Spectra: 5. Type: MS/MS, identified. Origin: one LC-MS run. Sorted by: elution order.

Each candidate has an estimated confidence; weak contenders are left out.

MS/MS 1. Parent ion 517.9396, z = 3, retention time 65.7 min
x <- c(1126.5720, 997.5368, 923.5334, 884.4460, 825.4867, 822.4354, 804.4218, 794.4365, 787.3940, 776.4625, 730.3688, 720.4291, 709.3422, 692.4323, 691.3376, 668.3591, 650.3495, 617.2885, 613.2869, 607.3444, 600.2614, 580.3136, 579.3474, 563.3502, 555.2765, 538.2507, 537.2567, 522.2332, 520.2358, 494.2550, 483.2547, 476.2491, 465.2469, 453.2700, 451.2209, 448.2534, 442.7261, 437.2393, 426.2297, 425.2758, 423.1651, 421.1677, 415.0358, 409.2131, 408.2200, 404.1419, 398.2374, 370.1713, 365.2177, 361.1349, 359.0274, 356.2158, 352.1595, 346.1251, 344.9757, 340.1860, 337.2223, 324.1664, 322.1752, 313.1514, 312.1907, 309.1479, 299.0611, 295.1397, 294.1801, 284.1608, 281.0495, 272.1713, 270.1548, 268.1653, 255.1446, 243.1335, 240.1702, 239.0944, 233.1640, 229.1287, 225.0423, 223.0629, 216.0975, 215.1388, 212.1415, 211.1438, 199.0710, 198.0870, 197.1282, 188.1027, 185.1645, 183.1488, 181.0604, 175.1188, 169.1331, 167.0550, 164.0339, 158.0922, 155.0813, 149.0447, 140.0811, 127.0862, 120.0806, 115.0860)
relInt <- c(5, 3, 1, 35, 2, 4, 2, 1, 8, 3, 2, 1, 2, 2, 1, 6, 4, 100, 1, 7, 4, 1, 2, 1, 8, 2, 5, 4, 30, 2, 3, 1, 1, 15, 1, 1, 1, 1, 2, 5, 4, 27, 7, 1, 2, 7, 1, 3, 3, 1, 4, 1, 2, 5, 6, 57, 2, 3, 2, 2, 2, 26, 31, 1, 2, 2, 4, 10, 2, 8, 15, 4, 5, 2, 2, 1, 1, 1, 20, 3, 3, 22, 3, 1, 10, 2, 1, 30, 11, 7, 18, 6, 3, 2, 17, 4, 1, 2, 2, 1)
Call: SQPIEIPGLPVC[+45.9877]PR
Chance of being right: 90%
Species: Canis lupus
What each peak is: 127.0862 [int PG-CO], 155.0813 [int PG], 158.0922 [y(1)-NH3], 169.1331 [int PV-CO], 175.1188 [y(1)], 183.1488 [int PI-CO], 188.1027 [a(2)], 197.1282 [int PV], 198.0870 [b(2)-H2O], 199.0710 [b(2)-NH3], 211.1438 [int PI], 215.1388 [int IE-CO], 216.0975 [b(2)], 243.1335 [int IE], 255.1446 [y(2)-NH3], 268.1653 [int IPG], 272.1713 [y(2)], 295.1397 [b(3)-H2O], 309.1479 [y(5)^2], 313.1514 [b(3)], 322.1752 [int PIE-H2O], 340.1860 [int PIE], 346.1251 [int PVC[+45.9877]], 356.2158 [int IEI], 365.2177 [int PGLP], 398.2374 [a(4)], 404.1419 [y(3)-NH3], 408.2200 [b(4)-H2O], 421.1677 [y(3)], 426.2297 [b(4)], 442.7261 [y(8)^2], 453.2700 [int PIEI], 520.2358 [y(4)], 538.2507 [b(5)-NH3], 555.2765 [b(5)], 600.2614 [y(5)-NH3], 607.3444 [int PIEIPG], 613.2869 [int PGLPVC[+45.9877]], 617.2885 [y(5)], 650.3495 [b(6)-H2O], 668.3591 [b(6)], 730.3688 [y(6)], 787.3940 [y(7)], 794.4365 [a(8)], 804.4218 [b(8)-H2O], 822.4354 [b(8)], 884.4460 [y(8)], 997.5368 [y(9)], 1126.5720 [y(10)]

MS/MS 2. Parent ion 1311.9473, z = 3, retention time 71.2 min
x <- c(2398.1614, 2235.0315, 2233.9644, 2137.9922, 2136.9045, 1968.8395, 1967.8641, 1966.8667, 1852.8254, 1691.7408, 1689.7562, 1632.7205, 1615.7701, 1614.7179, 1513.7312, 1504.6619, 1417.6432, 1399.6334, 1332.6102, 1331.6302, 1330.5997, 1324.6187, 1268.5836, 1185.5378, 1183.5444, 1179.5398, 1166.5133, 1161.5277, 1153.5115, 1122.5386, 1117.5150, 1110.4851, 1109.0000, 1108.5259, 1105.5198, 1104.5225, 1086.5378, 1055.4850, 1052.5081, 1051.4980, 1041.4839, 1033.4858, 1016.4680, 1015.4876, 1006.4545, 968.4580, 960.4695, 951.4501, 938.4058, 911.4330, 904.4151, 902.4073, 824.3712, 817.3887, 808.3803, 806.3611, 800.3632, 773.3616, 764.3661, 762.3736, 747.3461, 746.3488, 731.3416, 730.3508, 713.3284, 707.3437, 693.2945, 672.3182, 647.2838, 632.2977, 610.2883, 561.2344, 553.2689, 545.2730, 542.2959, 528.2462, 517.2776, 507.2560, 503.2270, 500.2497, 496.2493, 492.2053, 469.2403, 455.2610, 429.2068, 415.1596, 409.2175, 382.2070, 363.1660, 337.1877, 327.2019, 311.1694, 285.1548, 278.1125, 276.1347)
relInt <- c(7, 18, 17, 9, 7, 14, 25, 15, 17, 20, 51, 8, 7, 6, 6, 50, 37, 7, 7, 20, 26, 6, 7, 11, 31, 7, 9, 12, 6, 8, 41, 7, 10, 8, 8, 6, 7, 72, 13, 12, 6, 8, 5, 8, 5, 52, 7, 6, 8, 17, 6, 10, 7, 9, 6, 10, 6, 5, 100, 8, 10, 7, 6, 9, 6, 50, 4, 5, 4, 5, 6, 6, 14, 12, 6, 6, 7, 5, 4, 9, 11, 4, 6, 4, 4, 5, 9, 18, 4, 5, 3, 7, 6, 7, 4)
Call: TTSGYSGGLNLAYGGLTSPGLNYGQSSFQSGFGPGGSFSR
Chance of being right: 99%
Elemental formula: C173H253N47O59; Species: Canis lupus
What each peak is: 276.1347 [int FQ], 278.1125 [int NY], 285.1548 [int GLN], 363.1660 [int SFQ], 382.2070 [int PGLN], 409.2175 [y(3)], 492.2053 [b(5)-H2O], 496.2493 [y(4)], 528.2462 [y(11)^2], 545.2730 [int PGLNY], 553.2689 [y(5)], 610.2883 [y(6)], 707.3437 [y(7)], 746.3488 [y(8)-H2O], 747.3461 [y(8)-NH3], 764.3661 [y(8)], 806.3611 [b(9)-H2O], 824.3712 [b(9)], 911.4330 [y(9)], 938.4058 [b(10)], 968.4580 [y(10)], 1033.4858 [b(11)-H2O], 1051.4980 [b(11)], 1052.5081 [b(11) M+1], 1055.4850 [y(11)], 1104.5225 [b(12)-H2O], 1105.5198 [b(12)-NH3], 1109.0000 [y(22)-NH3^2], 1117.5150 [y(22)^2], 1122.5386 [b(12)], 1166.5133 [y(12)-NH3], 1183.5444 [y(12)], 1268.5836 [b(13)-NH3], 1324.6187 [b(14)-H2O], 1330.5997 [y(13)], 1399.6334 [b(15)], 1417.6432 [y(14)], 1504.6619 [y(15)], 1614.7179 [y(16)-H2O], 1632.7205 [y(16)], 1689.7562 [y(17)], 1852.8254 [y(18)], 1966.8667 [y(19)], 1967.8641 [y(19) M+1]

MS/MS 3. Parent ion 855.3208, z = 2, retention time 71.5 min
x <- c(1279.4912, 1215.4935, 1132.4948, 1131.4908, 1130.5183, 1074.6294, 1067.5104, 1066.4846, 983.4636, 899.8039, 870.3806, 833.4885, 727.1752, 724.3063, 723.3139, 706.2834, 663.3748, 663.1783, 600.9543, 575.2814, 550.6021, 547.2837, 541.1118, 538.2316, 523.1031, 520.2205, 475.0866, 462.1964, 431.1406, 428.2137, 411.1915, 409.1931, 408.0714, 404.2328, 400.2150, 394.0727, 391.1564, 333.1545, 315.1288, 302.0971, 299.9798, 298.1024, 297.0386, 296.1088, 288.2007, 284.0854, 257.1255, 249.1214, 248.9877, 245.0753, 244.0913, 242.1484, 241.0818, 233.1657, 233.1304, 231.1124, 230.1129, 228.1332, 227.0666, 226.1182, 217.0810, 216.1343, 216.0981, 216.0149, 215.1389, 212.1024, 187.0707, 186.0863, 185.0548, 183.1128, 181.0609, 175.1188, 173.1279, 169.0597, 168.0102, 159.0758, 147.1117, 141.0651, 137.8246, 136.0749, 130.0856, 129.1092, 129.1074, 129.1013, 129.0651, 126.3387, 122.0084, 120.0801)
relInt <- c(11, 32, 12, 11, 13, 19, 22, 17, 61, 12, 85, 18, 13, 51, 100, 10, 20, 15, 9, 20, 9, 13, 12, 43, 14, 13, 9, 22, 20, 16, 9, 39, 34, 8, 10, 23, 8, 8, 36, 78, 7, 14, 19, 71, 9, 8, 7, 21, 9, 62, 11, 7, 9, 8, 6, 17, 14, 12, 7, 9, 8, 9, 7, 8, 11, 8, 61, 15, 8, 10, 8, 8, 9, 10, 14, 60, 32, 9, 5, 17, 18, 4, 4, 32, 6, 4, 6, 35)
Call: DADEC[+45.9877]M[+15.9949]LFGQEIC[+45.9877]K
Chance of being right: 90%
What each peak is: 120.0801 [immonium F], 129.1013 [y(1)-H2O], 130.0856 [y(1)-NH3], 147.1117 [y(1)], 159.0758 [a(2)], 169.0597 [b(2)-H2O], 186.0863 [int GQ], 187.0707 [b(2)], 217.0810 [int DE-CO], 227.0666 [int DE-H2O], 245.0753 [int DE], 284.0854 [b(3)-H2O], 296.1088 [y(2)], 297.0386 [int C[+45.9877]M[+15.9949]], 302.0971 [b(3)], 315.1288 [int GQE], 333.1545 [int FGQ], 394.0727 [int DEC[+45.9877]], 409.1931 [y(3)], 428.2137 [int GQEI], 431.1406 [b(4)], 462.1964 [int FGQE], 520.2205 [y(4)-H2O], 538.2316 [y(4)], 706.2834 [y(6)-NH3], 723.3139 [y(6)], 727.1752 [b(6)], 870.3806 [y(7)], 983.4636 [y(8)], 1215.4935 [y(10)-CH4SO], 1279.4912 [y(10)]

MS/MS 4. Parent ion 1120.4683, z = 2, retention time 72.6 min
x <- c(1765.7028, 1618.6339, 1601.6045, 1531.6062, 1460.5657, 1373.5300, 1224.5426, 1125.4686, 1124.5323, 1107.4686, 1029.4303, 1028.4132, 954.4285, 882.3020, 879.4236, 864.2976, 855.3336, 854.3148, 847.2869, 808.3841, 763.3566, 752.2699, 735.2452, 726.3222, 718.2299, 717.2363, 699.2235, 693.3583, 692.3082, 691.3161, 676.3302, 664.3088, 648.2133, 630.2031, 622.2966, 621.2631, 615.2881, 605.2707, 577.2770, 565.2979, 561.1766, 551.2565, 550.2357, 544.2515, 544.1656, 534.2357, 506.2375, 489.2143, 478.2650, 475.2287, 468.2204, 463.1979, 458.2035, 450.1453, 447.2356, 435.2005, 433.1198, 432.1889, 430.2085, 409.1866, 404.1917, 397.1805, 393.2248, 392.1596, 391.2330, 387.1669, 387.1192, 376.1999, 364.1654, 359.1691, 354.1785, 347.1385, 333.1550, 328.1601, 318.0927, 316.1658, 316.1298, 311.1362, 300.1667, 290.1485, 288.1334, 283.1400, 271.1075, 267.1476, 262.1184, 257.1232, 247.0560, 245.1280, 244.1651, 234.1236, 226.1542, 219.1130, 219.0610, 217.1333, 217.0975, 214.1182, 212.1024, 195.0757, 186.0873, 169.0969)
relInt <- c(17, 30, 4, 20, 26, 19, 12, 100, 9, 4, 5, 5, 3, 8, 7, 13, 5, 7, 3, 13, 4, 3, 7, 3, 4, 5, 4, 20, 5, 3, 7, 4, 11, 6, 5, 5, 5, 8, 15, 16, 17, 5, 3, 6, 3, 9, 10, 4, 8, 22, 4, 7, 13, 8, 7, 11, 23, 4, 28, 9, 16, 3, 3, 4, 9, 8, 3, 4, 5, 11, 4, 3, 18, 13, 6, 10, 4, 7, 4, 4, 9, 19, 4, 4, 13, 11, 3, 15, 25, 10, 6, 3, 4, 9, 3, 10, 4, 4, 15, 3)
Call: AAANFFSASC[+45.9877]VPC[+45.9877]ADQSSFPK
Chance of being right: 90%
Species: Bos taurus
What each peak is: 186.0873 [int AN], 214.1182 [b(3)], 217.1333 [int FP-CO], 219.0610 [int PC[+45.9877]-CO], 226.1542 [y(2)-H2O], 234.1236 [int NF-CO], 244.1651 [y(2)], 245.1280 [int FP], 247.0560 [int PC[+45.9877]], 257.1232 [int AAN], 262.1184 [int NF], 300.1667 [a(4)], 311.1362 [b(4)-NH3], 318.0927 [int PC[+45.9877]A], 328.1601 [b(4)], 333.1550 [int ANF], 391.2330 [y(3)], 404.1917 [int AANF], 409.1866 [int NFF], 433.1198 [int PC[+45.9877]AD], 447.2356 [a(5)], 458.2035 [b(5)-NH3], 475.2287 [b(5)], 478.2650 [y(4)], 561.1766 [int PC[+45.9877]ADQ], 565.2979 [y(5)], 605.2707 [b(6)-NH3], 622.2966 [b(6)], 648.2133 [int PC[+45.9877]ADQS], 676.3302 [y(6)-NH3], 691.3161 [b(7)-H2O], 692.3082 [b(7)-NH3], 693.3583 [y(6)], 808.3841 [y(7)], 879.4236 [y(8)], 1028.4132 [y(9)], 1125.4686 [y(10)], 1224.5426 [y(11)], 1373.5300 [y(12)], 1460.5657 [y(13)], 1531.6062 [y(14)], 1601.6045 [y(15)-NH3], 1618.6339 [y(15)], 1765.7028 [y(16)]

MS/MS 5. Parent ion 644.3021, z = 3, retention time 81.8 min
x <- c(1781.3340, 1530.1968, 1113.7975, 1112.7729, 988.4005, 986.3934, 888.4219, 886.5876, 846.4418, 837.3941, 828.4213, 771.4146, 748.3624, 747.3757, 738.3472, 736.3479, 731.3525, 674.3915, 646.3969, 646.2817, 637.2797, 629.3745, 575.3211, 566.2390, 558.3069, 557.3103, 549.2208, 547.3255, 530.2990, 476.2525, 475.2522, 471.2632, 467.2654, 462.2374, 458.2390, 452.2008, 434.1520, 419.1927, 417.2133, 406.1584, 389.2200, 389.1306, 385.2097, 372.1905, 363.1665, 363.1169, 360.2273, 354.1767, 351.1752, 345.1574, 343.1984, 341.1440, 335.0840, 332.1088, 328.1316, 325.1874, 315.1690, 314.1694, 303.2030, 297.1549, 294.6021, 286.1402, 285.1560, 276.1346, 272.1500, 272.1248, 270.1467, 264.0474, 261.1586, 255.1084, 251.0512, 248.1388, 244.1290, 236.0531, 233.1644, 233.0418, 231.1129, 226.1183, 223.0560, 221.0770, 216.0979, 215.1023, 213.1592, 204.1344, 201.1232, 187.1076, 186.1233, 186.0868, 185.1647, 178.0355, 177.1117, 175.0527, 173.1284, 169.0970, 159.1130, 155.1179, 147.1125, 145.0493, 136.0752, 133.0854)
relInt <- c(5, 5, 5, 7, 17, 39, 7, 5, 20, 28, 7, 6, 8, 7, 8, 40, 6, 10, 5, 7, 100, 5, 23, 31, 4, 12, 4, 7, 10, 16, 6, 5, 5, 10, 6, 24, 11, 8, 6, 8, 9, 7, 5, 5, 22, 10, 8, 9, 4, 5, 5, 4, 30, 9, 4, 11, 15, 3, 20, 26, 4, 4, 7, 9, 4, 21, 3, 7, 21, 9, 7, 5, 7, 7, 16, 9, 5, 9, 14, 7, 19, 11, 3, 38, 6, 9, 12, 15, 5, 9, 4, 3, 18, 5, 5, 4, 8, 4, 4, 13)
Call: VSQFLVDGVC[+45.9877]TVANC[+45.9877]VGK
Chance of being right: 90%
Species: Canis lupus
What each peak is: 147.1125 [y(1)], 159.1130 [a(2)], 169.0970 [b(2)-H2O], 173.1284 [int TV-CO], 185.1647 [int LV-CO], 186.0868 [int AN], 186.1233 [y(2)-H2O], 187.1076 [b(2)], 201.1232 [int TV], 204.1344 [y(2)], 213.1592 [int LV], 215.1023 [int VD], 216.0979 [int SQ], 223.0560 [int C[+45.9877]T-CO], 233.0418 [int C[+45.9877]T-H2O], 233.1644 [int FL-CO], 236.0531 [int NC[+45.9877]-CO], 248.1388 [int QF-CO], 251.0512 [int C[+45.9877]T], 261.1586 [int FL], 264.0474 [int NC[+45.9877]], 272.1248 [int VDG], 276.1346 [int QF], 285.1560 [int VAN], 297.1549 [b(3)-H2O], 303.2030 [y(3)], 315.1690 [b(3)], 335.0840 [int ANC[+45.9877]], 345.1574 [int SQF-H2O], 360.2273 [int FLV], 363.1169 [int NC[+45.9877]V], 363.1665 [int SQF], 385.2097 [int LVDG], 389.2200 [int QFL], 434.1520 [int VANC[+45.9877]], 452.2008 [y(4)], 462.2374 [b(4)], 475.2522 [int FLVD], 476.2525 [int SQFL], 547.3255 [a(5)], 549.2208 [y(5)-NH3], 557.3103 [b(5)-H2O], 566.2390 [y(5)], 575.3211 [b(5)], 637.2797 [y(6)], 646.3969 [a(6)], 674.3915 [b(6)], 736.3479 [y(7)], 771.4146 [b(7)-H2O], 828.4213 [b(8)-H2O], 837.3941 [y(8)], 846.4418 [b(8)], 986.3934 [y(9)]

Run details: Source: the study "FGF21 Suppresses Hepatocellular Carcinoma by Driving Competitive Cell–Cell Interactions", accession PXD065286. Sample origin: Canis lupus familiaris. The sample: strain: MDCK; material: cells; genotype: FLAG-tagged ASK1 stable expression with tetracycline-inducible Scrib shRNA; extract: biotin switch, anti-FLAG immunoprecipitation of ASK1, trypsin digest. Digestion enzyme: trypsin. The peptides were measured on Q Exactive.